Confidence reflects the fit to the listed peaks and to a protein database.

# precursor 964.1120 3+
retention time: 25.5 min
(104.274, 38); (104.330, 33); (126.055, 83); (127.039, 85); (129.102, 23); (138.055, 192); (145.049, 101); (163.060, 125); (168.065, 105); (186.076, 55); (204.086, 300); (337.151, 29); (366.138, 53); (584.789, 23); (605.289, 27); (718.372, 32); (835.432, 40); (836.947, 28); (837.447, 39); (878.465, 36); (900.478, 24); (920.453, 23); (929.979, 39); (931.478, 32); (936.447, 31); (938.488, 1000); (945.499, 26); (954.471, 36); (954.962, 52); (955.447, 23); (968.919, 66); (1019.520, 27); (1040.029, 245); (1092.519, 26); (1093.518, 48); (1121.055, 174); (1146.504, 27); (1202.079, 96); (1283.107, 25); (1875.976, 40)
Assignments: 605.289 -> y5, 718.372 -> y6, 945.499 -> y8, 129.102 -> y1-H2O, 938.488 -> b9-NH3, 138.055 -> HexNAc fragment, 168.065 -> HexNAc-2H2O, 186.076 -> HexNAc-H2O, 204.086 -> HexNAc, 366.138 -> HexHexNAc, 836.947 -> Y0^2, 1040.029 -> Y2^2, 1121.055 -> Y3^2, 1202.079 -> Y4^2, 1283.107 -> Y5^2, 1875.976 -> Y1, 837.447 -> Y0^2 M+1
Proposed sequence: SARN(+1216.42)VTVNILNDQTK selected as M+1
Confidence: strong, 90%
Modifications: an N-glycan of composition HexNAc2Hex5 on N4 | Elemental formula: C115H197N25O60 | Theoretical neutral mass: 2888.3133 Da | Precursor neutral mass: 2889.314 Da (M+1 peak) | Order taken from the database: S1-V7, N8-I9, N11-K15

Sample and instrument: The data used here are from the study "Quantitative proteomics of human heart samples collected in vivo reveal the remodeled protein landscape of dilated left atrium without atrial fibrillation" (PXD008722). The material is from Homo sapiens. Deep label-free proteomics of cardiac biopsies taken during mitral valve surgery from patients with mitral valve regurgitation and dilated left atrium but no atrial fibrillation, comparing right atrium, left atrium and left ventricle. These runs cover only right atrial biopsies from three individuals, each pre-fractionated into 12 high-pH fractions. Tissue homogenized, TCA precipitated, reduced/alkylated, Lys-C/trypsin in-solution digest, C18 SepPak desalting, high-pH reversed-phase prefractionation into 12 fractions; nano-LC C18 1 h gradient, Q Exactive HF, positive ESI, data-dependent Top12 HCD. Experimental condition: material: right atrium biopsy; clinical group: mitral valve regurgitation; fraction: 11. Digestion enzyme: trypsin. MS/MS fragmentation: HCD.